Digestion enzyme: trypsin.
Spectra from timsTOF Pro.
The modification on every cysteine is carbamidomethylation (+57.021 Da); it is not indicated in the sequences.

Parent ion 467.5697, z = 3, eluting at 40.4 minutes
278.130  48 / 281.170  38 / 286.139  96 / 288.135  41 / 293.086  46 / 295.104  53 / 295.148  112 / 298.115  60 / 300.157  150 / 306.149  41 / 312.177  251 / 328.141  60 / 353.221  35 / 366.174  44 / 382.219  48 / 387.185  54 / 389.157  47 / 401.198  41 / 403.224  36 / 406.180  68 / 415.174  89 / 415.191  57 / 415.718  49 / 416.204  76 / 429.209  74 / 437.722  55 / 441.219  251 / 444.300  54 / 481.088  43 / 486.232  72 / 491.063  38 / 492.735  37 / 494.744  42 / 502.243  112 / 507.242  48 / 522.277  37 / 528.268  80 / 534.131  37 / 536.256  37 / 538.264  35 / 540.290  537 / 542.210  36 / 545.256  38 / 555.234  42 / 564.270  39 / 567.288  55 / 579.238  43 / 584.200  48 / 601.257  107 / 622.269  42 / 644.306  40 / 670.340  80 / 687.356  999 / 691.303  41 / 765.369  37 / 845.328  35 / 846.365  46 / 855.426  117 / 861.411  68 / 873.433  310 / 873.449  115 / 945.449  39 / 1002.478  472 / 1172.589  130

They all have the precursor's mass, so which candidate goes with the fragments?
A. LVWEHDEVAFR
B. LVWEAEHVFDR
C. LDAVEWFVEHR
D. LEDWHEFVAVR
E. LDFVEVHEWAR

LDAVEWFVEHR, choice C. Matched b and y ions: 3 for A, 3 for B, 11 for C, 4 for D and 2 for E.

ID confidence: confident, 99%
Peaks accounted for: 286.139 DAV internal, 295.148 y2-17, 300.157 b3, 312.177 y2, 366.174 VEH internal, 441.219 y3, 486.232 AVEW internal, 492.735 y7-18^2+, 522.277 y4-18, 528.268 b5, 540.290 y4, 644.306 y10^2+, 670.340 y5-17, 687.356 y5, 855.426 y6-18, 861.411 b7, 873.433 y6, 1002.478 y7, 1172.589 y9